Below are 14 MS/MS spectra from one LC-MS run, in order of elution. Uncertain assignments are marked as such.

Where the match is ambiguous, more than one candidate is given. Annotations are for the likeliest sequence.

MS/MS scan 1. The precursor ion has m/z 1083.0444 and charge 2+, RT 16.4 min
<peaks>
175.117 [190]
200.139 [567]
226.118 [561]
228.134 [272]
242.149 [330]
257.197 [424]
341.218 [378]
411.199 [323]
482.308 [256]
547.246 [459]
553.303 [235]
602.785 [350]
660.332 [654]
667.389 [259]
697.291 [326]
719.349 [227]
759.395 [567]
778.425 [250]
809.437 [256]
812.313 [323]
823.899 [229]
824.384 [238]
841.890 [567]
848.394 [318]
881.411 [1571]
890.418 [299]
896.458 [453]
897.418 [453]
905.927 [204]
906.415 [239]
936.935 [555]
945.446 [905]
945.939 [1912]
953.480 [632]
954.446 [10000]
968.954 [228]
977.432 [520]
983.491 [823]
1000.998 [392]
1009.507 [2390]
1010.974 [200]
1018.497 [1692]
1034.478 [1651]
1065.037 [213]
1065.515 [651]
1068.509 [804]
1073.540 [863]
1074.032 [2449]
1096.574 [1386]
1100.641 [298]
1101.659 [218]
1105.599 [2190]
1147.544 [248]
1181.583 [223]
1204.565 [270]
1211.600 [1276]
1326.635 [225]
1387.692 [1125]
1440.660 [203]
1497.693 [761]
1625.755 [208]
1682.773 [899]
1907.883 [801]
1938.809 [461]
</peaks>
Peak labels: 226.118: int PQ, 257.197: b2, 411.199: int PQGQ, 482.308: b4, 547.246: y4, 660.332: y5, 667.389: b6, 759.395: y6, 841.890: y15++, 896.458: y7, 905.927: y16++, 945.446: y17-H2O++, 945.939: y17-NH3++, 953.480: b9, 954.446: y17++, 983.491: y8, 1000.998: b18-NH3++, 1009.507: b18++, 1018.497: y18++, 1068.509: b10, 1073.540: prec-H2O++, 1074.032: prec-NH3++, 1096.574: y9, 1181.583: b11, 1211.600: y10, 1326.635: y11, 1440.660: y12, 1497.693: y13, 1625.755: y14, 1682.773: y15, 1907.883: y17
Putative peptide: KKPQGQGNDDISHVLREDQ isolated at M+1 [confident]
Cleavages seen: 16 of 18

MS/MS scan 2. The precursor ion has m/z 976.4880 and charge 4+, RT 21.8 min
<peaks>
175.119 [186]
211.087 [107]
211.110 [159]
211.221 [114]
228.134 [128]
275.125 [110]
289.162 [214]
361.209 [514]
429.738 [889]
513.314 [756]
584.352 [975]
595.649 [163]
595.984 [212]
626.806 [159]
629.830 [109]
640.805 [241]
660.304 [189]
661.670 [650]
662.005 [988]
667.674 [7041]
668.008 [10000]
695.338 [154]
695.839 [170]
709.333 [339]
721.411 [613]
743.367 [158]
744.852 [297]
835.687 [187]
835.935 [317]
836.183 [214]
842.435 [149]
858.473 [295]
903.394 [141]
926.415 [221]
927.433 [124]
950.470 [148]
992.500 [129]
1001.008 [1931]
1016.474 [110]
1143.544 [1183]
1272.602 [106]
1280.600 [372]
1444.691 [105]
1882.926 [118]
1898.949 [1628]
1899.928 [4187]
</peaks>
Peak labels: 175.119: y1, 289.162: y2, 660.304: y5, 903.394: y7, 950.470: y16++, 1016.474: y8, 1272.602: y10, 1444.691: y12, 1882.926: y16-NH3, 1899.928: y16
Putative peptide: QNNIFNGFAPEILAQAFKINVETAQQLQN[+0.9840]QQDNR [tentative] / QNNIFNGFAPEILAQAFKINVETAQQLQ[+0.9840]NQQDNR [doubtful]
The fragments leave the site open.

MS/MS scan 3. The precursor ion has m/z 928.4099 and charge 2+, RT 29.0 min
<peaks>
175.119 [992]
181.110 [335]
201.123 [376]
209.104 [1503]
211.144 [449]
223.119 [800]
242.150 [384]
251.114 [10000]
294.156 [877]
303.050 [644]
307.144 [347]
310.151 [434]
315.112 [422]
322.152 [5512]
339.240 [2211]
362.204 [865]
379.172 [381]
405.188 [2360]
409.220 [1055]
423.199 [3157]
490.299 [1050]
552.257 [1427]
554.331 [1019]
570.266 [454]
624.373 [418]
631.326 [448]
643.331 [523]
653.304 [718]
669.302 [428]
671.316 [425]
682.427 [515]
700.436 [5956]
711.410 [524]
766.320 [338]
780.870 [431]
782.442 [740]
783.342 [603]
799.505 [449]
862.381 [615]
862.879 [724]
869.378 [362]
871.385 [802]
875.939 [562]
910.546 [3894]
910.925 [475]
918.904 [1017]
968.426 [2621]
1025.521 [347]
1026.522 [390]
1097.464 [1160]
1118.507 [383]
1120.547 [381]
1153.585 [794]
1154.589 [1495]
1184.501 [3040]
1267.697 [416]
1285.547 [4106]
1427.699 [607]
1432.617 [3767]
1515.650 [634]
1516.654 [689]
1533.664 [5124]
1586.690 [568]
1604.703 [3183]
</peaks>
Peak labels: nothing assigned
Putative peptide: unknown

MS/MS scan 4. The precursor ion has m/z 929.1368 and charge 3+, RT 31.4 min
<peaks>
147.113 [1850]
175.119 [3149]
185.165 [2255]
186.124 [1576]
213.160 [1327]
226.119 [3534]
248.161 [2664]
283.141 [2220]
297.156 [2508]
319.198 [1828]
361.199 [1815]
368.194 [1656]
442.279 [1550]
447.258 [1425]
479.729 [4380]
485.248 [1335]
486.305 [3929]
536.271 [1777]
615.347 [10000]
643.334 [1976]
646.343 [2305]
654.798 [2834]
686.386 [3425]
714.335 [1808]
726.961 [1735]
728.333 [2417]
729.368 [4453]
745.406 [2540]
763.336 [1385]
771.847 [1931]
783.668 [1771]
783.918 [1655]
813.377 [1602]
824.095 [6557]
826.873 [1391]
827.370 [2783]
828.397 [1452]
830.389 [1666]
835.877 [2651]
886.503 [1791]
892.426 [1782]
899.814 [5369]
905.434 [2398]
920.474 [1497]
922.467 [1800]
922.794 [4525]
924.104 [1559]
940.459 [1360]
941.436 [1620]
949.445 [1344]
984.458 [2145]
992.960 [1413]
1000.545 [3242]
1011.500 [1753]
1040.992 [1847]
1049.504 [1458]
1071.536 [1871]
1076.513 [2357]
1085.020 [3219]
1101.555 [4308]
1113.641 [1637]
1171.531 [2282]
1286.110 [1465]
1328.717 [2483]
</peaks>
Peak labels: 147.113: y1, 248.161: y2, 283.141: b5-NH3++, 297.156: int PAQ, 319.198: y3, 368.194: int APAQ, 447.258: y4, 485.248: b4, 615.347: y6, 654.798: b11++, 686.386: y7, 728.333: b12++, 729.368: b6, 763.336: b13-NH3++, 771.847: b13++, 826.873: b14-H2O++, 827.370: b14-NH3++, 835.877: b14++, 886.503: y9, 892.426: b15++, 922.467: y17++, 922.794: prec-NH3+++, 940.459: b8, 949.445: b16++, 984.458: b17-NH3++, 992.960: b17++, 1000.545: y10, 1011.500: b9, 1040.992: b18-NH3++, 1049.504: b18++, 1076.513: b19-NH3++, 1085.020: b19++, 1101.555: y20++, 1113.641: y11, 1171.531: b10, 1328.717: y13
Putative peptide: QREAPFPNAC[+57.0215]HFSQINSLAPAQATK isolated at M+2 [confident]
Cleavages seen: 19 of 24

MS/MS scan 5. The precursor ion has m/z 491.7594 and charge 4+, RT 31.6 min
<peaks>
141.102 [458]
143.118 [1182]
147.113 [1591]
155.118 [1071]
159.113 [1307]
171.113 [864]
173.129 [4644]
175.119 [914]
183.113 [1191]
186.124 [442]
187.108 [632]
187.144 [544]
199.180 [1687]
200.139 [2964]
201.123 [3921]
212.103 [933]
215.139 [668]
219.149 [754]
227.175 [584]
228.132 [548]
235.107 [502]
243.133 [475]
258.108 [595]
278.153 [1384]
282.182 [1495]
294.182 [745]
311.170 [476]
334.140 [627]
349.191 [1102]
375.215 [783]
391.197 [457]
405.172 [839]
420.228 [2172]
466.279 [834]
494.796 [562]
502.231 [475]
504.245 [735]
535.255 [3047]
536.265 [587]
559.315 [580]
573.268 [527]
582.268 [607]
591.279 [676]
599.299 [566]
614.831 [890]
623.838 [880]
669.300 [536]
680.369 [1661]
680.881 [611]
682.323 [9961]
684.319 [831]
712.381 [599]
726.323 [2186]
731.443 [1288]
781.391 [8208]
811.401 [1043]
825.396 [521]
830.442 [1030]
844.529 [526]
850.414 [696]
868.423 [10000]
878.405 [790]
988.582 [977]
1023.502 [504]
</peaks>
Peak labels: 147.113: y1, 200.139: a2, 228.132: b2, 294.182: y2, 582.268: y4, 623.838: y11-H2O++, 669.300: y5, 726.323: y6, 825.396: y7, 1023.502: y9
Putative peptide: NLPNVC[+57.0215]KIPTVGSC[+57.0215]QFK isolated at M+2 [leaning] / NLPN[+0.9840]VC[+57.0215]KIPTVGSC[+57.0215]QFK isolated at M+1 [doubtful]
A deamidated peptide is hard to tell from a heavier isotope of the unmodified one.

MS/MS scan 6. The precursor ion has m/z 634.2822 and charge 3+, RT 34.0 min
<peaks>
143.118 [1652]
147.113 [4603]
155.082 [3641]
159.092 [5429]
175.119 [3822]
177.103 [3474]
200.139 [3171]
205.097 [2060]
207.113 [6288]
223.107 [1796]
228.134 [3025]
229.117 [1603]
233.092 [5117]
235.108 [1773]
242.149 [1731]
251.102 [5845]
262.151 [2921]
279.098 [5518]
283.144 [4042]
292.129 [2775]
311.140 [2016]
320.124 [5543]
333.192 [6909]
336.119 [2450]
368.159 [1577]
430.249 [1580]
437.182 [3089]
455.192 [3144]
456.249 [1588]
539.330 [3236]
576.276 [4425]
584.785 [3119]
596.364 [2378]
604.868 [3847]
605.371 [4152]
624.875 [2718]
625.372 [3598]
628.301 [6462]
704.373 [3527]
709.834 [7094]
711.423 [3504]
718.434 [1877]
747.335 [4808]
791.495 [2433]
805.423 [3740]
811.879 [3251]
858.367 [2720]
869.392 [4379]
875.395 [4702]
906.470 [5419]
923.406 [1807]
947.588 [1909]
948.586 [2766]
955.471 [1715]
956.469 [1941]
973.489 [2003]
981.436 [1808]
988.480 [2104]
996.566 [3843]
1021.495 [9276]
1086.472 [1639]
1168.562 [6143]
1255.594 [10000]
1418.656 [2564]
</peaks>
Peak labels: 147.113: y1, 159.092: imm(W), 177.103: int GF-CO, 205.097: int GF, 207.113: int SF-CO, 223.107: y3-NH3++, 235.108: int SF, 251.102: a2, 279.098: b2, 283.144: int FY-CO, 311.140: int FY, 320.124: int N[+0.9840]GF, 333.192: y2, 336.119: b3, 368.159: int GFY, 455.192: int GFYS, 576.276: y4, 584.785: y9++, 628.301: y10++, 704.373: y5, 709.834: y11++, 805.423: y6, 811.879: y13++, 869.392: y14++, 906.470: y7, 1021.495: y8, 1168.562: y9, 1255.594: y10, 1418.656: y11
Putative peptide: YN[+0.9840]GFYSFDTTKNEWK [confident]
Precursor error: -3.6 ppm | Cleavages seen: 13 of 14

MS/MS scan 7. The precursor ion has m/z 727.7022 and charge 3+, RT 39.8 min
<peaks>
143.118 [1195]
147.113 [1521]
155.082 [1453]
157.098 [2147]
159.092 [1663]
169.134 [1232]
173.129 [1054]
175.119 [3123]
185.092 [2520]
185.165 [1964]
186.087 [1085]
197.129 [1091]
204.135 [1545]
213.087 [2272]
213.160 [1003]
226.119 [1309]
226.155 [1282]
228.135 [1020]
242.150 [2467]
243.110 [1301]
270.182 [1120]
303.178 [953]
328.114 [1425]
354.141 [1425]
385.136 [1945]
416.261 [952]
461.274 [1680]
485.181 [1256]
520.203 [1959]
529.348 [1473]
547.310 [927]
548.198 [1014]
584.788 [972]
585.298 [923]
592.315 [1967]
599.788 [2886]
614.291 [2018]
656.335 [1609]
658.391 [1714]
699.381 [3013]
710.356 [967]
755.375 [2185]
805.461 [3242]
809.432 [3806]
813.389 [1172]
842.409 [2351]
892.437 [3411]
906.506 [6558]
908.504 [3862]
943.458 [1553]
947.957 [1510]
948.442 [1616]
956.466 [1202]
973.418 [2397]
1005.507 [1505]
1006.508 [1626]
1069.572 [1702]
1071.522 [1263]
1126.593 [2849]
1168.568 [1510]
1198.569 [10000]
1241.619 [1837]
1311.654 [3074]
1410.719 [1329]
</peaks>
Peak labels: 147.113: y1, 157.098: b1, 159.092: imm(W), 204.135: y2, 228.135: b2, 461.274: y5, 584.788: y12++, 592.315: y6, 755.375: y7, 842.409: y8, 943.458: y9, 1071.522: y11, 1168.568: y12
Putative peptide: [+57.0215]-VAQWMLQVPGATSYMGSIGK [fairly confident]
Precursor error: +4.1 ppm | Cleavages seen: 11 of 19

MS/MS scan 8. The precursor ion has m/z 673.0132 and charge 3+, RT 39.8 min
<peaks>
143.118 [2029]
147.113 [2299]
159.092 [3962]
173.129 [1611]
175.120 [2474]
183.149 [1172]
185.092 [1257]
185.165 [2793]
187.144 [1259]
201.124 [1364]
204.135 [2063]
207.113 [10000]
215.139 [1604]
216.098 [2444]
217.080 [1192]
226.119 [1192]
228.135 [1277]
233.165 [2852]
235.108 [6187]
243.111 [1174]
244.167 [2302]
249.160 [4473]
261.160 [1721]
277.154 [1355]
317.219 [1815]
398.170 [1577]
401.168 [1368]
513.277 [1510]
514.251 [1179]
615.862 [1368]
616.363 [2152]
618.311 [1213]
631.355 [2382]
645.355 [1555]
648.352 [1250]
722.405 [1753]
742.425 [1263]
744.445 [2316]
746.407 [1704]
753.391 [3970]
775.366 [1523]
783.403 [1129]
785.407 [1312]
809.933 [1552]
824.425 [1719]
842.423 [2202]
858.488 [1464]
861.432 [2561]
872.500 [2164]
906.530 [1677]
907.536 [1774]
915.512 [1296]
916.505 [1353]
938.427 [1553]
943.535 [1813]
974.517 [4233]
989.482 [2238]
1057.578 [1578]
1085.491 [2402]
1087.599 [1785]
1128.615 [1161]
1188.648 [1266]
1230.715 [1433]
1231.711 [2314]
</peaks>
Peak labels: 147.113: y1, 204.135: y2, 207.113: a2, 235.108: b2, 317.219: y3, 398.170: b3, 401.168: int DDLG, 618.311: y6, 645.355: y12++, 746.407: y7, 753.391: y14++, 809.933: y15++, 861.432: y8, 974.517: y9, 1087.599: y10, 1188.648: y11
Putative peptide: AYYITDTTILDKADDLGK isolated at M+1 [confident]
Cleavages seen: 13 of 17

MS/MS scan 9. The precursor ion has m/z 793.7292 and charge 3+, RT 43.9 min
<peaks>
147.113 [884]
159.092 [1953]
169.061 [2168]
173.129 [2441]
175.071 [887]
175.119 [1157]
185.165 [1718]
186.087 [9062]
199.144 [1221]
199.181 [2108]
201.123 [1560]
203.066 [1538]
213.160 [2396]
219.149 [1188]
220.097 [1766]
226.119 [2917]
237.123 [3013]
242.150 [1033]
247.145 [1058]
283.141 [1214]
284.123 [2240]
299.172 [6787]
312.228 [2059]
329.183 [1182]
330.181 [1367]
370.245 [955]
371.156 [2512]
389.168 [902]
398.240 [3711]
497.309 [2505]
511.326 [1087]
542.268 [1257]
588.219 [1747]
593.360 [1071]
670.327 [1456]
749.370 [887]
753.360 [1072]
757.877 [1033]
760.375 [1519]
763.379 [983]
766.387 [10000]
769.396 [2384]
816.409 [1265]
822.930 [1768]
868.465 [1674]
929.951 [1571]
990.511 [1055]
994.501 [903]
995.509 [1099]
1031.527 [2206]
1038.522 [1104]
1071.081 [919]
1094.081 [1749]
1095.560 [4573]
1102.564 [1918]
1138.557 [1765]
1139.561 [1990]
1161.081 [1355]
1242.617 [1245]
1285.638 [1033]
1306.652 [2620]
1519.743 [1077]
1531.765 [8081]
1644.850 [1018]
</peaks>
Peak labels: 175.071: a2, 186.087: y2-H2O, 203.066: b2, 284.123: b3-H2O, 371.156: b4-H2O, 389.168: b4, 588.219: y5, 760.375: y14++, 929.951: y17-NH3++, 1038.522: y19++, 1285.638: y12, 1519.743: y14
Putative peptide: DSVSIQVEPHGPALFVLHC[+57.0215]SNA isolated at M+2 [fairly confident]
Cleavages seen: 6 of 21

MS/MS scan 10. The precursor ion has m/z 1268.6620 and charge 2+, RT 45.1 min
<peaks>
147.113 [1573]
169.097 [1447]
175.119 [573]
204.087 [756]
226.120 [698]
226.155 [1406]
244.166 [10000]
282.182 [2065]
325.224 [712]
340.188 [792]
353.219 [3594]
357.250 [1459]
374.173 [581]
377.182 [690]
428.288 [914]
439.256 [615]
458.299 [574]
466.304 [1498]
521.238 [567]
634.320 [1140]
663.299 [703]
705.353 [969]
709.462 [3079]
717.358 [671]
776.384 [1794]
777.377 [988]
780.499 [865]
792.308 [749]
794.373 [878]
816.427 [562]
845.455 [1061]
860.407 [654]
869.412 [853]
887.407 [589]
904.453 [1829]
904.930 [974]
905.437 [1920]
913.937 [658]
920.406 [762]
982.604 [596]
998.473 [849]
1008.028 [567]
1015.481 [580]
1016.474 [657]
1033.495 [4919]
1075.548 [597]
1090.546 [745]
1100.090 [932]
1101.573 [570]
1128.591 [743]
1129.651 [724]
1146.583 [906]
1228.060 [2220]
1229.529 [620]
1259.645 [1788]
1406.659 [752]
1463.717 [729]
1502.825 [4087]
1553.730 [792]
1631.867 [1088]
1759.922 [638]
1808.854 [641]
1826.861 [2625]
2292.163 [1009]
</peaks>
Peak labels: 147.113: y1, 169.097: int AP, 226.155: y2-H2O, 244.166: y2, 282.182: b3-NH3, 353.219: int APAL, 357.250: y3, 374.173: int PEF, 428.288: y4, 466.304: int PALAI, 521.238: int PEFF, 634.320: b6, 705.353: b7, 709.462: y7, 780.499: y8, 869.412: b16-H2O++, 904.453: b9, 904.930: b17-H2O++, 905.437: b17-H2O++ isotope, 913.937: b17++, 1015.481: b10-H2O, 1016.474: b10-NH3, 1033.495: b10, 1146.583: b22++, 1259.645: prec-NH3++, 1406.659: b13, 1502.825: y14, 1553.730: b14, 1631.867: y15, 1759.922: y16, 1808.854: b17-H2O, 1826.861: b17, 2292.163: b22
Putative peptide: IKGYGDAAQEPEFFTTAPALAIPK isolated at M+1 [confident]
Cleavages seen: 13 of 23

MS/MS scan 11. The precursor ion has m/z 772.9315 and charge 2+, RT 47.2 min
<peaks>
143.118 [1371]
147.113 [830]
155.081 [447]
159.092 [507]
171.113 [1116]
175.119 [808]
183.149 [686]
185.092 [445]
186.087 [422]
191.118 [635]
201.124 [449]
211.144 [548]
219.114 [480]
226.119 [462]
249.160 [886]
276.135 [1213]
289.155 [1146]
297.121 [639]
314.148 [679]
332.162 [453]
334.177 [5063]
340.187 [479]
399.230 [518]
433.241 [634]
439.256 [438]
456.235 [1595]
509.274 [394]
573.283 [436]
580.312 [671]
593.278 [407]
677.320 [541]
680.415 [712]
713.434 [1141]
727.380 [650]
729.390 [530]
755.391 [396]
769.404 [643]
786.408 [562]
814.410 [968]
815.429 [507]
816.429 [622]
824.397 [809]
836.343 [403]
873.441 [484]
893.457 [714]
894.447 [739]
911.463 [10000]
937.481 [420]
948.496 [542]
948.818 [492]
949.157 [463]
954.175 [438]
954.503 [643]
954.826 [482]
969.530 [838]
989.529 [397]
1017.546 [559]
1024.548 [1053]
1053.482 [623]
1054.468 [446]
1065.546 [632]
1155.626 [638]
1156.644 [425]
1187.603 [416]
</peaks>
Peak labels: 147.113: y1, 191.118: a2, 219.114: b2, 276.135: b3, 769.404: y7, 969.530: y9, 1155.626: y11
Putative peptide: AFGLSVTVFSTSISK isolated at M+1 [leaning]

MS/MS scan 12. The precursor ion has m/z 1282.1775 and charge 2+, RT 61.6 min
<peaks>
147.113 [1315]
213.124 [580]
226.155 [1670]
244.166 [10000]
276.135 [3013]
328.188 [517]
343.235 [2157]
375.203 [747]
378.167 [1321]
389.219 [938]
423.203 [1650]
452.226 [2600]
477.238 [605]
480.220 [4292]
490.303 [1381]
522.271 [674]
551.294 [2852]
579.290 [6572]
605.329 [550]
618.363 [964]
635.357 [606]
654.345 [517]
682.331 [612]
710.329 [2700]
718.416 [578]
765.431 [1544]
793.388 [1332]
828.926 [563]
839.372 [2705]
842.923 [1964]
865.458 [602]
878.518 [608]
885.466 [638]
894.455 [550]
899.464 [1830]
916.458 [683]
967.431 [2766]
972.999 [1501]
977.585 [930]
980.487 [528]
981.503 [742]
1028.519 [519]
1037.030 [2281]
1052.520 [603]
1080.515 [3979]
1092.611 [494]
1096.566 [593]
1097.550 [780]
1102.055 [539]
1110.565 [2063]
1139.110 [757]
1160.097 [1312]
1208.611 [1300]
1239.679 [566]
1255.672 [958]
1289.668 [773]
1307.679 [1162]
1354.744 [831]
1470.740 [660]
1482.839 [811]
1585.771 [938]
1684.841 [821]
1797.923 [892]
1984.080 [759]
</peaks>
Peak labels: 147.113: y1, 226.155: y2-H2O, 244.166: y2, 276.135: int FQ, 328.188: int DVI, 343.235: y3, 375.203: int QFV, 378.167: int VYD, 389.219: int IFQ, 423.203: int FQF, 452.226: a5, 477.238: int VYDV, 480.220: b5, 490.303: y4, 522.271: int FQFV, 551.294: a6, 579.290: b6, 618.363: y5, 654.345: b12++, 682.331: a7, 710.329: b7, 765.431: y6, 793.388: b14++, 839.372: b8, 842.923: b15++, 878.518: y7, 899.464: b16++, 967.431: b9, 972.999: b17++, 977.585: y8, 1028.519: b18-NH3++, 1037.030: b18++, 1052.520: a10, 1080.515: b10, 1092.611: y9, 1102.055: b19-NH3++, 1110.565: b19++, 1139.110: y19++, 1160.097: b20++, 1208.611: b11, 1255.672: y10, 1289.668: b12-H2O, 1307.679: b12, 1354.744: y11, 1470.740: b13, 1482.839: y12, 1585.771: b14, 1684.841: b15, 1797.923: b16, 1984.080: y16
Putative peptide: GLDGHVMEQLKVYDVIFQFVPK isolated at M+1 [confident]
Cleavages seen: 18 of 21

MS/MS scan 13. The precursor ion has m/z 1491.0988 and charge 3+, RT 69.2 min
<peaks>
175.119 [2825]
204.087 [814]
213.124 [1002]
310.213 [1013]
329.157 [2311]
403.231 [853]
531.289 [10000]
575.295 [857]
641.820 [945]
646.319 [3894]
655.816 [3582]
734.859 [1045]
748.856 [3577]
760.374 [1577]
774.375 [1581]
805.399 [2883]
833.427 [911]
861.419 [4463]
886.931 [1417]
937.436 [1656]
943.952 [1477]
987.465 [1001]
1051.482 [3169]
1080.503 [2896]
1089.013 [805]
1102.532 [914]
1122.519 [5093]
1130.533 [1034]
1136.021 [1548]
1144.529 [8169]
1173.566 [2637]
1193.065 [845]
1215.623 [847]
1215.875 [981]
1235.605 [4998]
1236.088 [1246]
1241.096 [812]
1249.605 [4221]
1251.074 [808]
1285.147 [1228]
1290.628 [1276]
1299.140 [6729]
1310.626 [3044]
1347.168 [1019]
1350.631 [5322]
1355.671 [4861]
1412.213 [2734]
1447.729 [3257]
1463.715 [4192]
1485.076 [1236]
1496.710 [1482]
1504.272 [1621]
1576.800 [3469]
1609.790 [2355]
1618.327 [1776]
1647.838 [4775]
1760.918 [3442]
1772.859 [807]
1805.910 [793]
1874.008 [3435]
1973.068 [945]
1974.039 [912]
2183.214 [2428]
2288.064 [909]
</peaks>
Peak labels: 175.119: y1, 310.213: int PLV, 329.157: b3, 403.231: y3, 575.295: b5, 655.816: b13++, 748.856: b14++, 760.374: b7, 774.375: y6, 805.399: b15++, 833.427: a8, 861.419: b8, 886.931: b16++, 937.436: y7, 943.952: b17++, 987.465: b18++, 1051.482: y8, 1080.503: b20++, 1102.532: b11, 1122.519: y9, 1136.021: b21-NH3++, 1144.529: b21++, 1173.566: b12, 1193.065: b22++, 1235.605: y10, 1241.096: b23-NH3++, 1249.605: b23++, 1290.628: b24-NH3++, 1299.140: b24++, 1310.626: b13, 1347.168: b25-NH3++, 1350.631: y11, 1355.671: b25++, 1412.213: b26++, 1447.729: b27++, 1463.715: y12, 1485.076: prec-NH3+++, 1496.710: b14, 1504.272: b28++, 1576.800: y13, 1609.790: b15, 1618.327: b30++, 1647.838: y14, 1760.918: y15, 1772.859: b16, 1874.008: y16, 1973.068: y17, 2183.214: y19, 2288.064: b21
Putative peptide: RGDVFANTPGSAHWIYNSGEQPLVIIALLDIANYQNQ[+0.9840]LDR isolated at M+1 [fairly confident]
Cleavages seen: 29 of 39

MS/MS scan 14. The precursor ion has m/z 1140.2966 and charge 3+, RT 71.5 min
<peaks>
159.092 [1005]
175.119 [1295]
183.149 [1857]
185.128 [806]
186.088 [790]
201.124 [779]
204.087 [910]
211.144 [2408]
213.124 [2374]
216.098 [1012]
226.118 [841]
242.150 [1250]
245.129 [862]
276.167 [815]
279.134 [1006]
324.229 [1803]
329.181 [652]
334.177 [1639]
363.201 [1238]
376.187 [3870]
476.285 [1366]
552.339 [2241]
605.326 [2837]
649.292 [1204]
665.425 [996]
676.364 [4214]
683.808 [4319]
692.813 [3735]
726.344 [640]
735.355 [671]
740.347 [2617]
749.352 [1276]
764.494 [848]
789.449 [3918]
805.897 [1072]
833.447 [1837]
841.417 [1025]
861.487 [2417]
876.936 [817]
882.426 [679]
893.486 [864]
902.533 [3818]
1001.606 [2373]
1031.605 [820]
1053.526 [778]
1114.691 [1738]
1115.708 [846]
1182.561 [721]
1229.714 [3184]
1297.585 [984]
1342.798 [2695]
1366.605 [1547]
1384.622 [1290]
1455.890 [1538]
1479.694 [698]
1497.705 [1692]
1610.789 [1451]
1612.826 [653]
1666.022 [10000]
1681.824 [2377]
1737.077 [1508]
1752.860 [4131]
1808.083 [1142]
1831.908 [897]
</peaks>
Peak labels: 175.119: y1, 183.149: int PI-CO, 185.128: int LA, 201.124: int SL, 211.144: int PI, 216.098: b2, 276.167: y2, 324.229: int PII, 329.181: b3, 363.201: y3, 476.285: y4, 552.339: int PIILD, 605.326: y5, 649.292: b11++, 665.425: int PIILDL, 676.364: y6, 683.808: b12-H2O++, 692.813: b12++, 740.347: b13-H2O++, 749.352: b13++, 789.449: y7, 805.897: b14++, 841.417: b15++, 876.936: b16++, 893.486: b8, 902.533: y8, 1001.606: y9, 1053.526: b9, 1114.691: y10, 1182.561: b10, 1229.714: y11, 1297.585: b11, 1342.798: y12, 1366.605: b12-H2O, 1384.622: b12, 1455.890: y13, 1479.694: b13-H2O, 1497.705: b13, 1610.789: b14, 1666.022: y15, 1681.824: b15, 1752.860: b16, 1808.083: y17, 1831.908: b17-H2O
Putative peptide: NTIVLHNTC[+57.0215]EDSLLAAPIILDLVLLAELSTR isolated at M+1 [confident]
Cleavages seen: 24 of 30

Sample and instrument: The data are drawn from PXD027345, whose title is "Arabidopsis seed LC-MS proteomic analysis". Sample origin: Arabidopsis thaliana. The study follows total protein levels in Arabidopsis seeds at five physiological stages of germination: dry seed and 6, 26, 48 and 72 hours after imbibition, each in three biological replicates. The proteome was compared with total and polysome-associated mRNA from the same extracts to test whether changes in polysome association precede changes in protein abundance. Sample conditions: strain: Columbia-0; material: germinating seeds; genotype: wild type; extract: total protein, chloroform/methanol precipitation, tryptic digest. Digest: trypsin. The fragmentation method was HCD, and the measurements were made on Q Exactive HF.